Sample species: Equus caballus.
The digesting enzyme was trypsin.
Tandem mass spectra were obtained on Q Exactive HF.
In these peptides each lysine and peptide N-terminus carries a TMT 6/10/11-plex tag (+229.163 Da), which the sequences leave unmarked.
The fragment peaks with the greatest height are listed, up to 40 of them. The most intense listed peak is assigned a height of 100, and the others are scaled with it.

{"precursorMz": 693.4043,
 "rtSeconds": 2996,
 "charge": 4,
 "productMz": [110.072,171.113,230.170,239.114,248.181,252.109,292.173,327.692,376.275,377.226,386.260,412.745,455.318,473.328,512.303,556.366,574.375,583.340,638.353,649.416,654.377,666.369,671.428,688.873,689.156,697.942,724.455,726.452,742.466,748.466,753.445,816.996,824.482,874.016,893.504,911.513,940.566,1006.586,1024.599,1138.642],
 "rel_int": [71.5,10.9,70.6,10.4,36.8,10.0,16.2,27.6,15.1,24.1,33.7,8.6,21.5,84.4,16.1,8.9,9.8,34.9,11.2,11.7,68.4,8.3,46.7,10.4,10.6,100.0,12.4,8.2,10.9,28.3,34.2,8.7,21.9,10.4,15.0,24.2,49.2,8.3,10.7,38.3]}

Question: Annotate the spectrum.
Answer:
y1 +K: 376.275
y2 +P: 473.328
y3 +T: 574.375
y4 +P: 671.428
y5 +A: 742.466
y7 +PT: 940.566
y8^2 +K: 649.416
y9^2 +P: 697.942
y10^2 +T: 748.466
y11^2 +H: 816.996
y12^2 +N: 874.016
b3 +GPQ: 512.303
b4 +A: 583.340
b5 +A: 654.377
b6 +V: 753.445
b7 +A: 824.482
b8 +S: 911.513
b9 +L: 1024.599
b10 +N: 1138.642
b11^2 +H: 638.353
b12^2 +T: 688.873
y2-18: 455.318
y3-18: 556.366
y5-18: 724.455
b8-18: 893.504
b9-18: 1006.586
p-17^4: 689.156
internal AV: 171.113
internal HT: 239.114
internal NH: 252.109
imm(H): 110.072
whole tag: 230.170

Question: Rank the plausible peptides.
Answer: GPQAAVASLNHTPKPTAPTPK, very high, 99%

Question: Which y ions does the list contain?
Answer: y1, y2, y3, y4, y5, y7, y8, y9, y10, y11 and y12.